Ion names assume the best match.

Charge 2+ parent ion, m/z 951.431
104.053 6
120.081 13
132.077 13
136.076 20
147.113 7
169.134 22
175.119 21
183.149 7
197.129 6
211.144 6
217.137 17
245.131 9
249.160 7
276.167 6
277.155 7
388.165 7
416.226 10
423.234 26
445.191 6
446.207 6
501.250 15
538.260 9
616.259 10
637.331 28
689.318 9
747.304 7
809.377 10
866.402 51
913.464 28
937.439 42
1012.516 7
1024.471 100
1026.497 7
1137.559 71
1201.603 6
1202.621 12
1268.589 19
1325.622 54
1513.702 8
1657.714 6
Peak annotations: Imm-M (104.053) | Imm-F (120.081) | y1 (175.119) | a2 (217.137) | b2 (245.131) | y2 (276.167) | y3 (423.234) | b5 (446.207) | y4 (538.260) | b7-H2O (616.259) | y5 (637.331) | b8-H2O (747.304) | y7 (809.377) | y8 (866.402) | y9 (937.439) | y10 (1024.471) | y11 (1137.559) | y12 (1268.589) | y13 (1325.622) | y15 (1513.702) | y17 (1657.714)
Top candidate: LMGSGMGMLSAGGDVDFTR (0.99)
Molecular formula: C78H128N22O27S3
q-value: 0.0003
Protein: STI1 domain-containing protein (Tb06.4F7.320, Q585Z8)
Residues: 325-343
Organism: Trypanosoma brucei
Stretches of unproven order: L1-M2, G3-S4, G13-D14

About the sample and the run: Sample source (organism): Trypanosoma brucei. Experimental condition: material: cells; time: bloodstream form. Proteolysis: trypsin. The data come from Q Exactive. Fragment m/z values are singly charged equivalents where a charge could be assigned, and as recorded otherwise.